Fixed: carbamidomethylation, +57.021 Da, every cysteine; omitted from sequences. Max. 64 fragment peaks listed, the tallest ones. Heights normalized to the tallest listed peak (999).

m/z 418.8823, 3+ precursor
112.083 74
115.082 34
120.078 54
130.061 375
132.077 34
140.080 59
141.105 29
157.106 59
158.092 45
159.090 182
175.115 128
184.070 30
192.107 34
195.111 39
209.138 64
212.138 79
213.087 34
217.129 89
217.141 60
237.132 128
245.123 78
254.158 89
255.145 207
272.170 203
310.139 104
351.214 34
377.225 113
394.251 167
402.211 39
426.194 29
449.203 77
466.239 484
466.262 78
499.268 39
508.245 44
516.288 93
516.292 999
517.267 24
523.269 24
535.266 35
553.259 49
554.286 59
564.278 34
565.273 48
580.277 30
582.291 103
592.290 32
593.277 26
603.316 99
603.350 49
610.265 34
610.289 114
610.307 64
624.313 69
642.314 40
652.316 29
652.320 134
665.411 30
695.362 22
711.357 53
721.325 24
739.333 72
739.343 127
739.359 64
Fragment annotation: 272.170 = y(2), 516.292 = y(4), 603.316 = y(5), 254.158 = b(2), 351.214 = b(3), 466.239 = b(4), 652.320 = b(5), 739.359 = b(6), 157.106 = y(1)-H2O, 158.092 = y(1)-NH3, 255.145 = y(2)-NH3, 402.211 = y(3)-NH3, 499.268 = y(4)-NH3, 237.132 = b(2)-NH3, 711.357 = a(6), 195.111 = int PP, 213.087 = int PD, 310.139 = int PPD, 159.090 = imm(W)
Putative peptide: RPPDWSPFPR (firm, 99%)
Mods: none
Theoretical neutral mass: 1253.6305 Da
Precursor error: -4.4 ppm
Bond coverage: 6 of 9
Measured neutral mass: 1253.625 Da
Residues the ladder does not order: R1-P2, P7-F8, P9-R10

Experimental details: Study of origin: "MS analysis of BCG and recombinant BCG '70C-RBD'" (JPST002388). The study checks expression of a recombinant fusion protein (MPB70 C-terminal region with the SARS-CoV-2 spike receptor-binding domain) in Mycobacterium bovis BCG. Culture filtrate and cell lysate of parental BCG and recombinant BCG 70C-RBD were separated by SDS-PAGE, and bands near 40 and 60 kDa were analysed by LC-MS/MS. Experimental condition: organism: Mycobacterium bovis BCG; medium: Sauton medium; extract: SDS-PAGE gel band, in-gel trypsin digest. Digestion enzyme: trypsin. The spectra were recorded on TripleTOF 5600.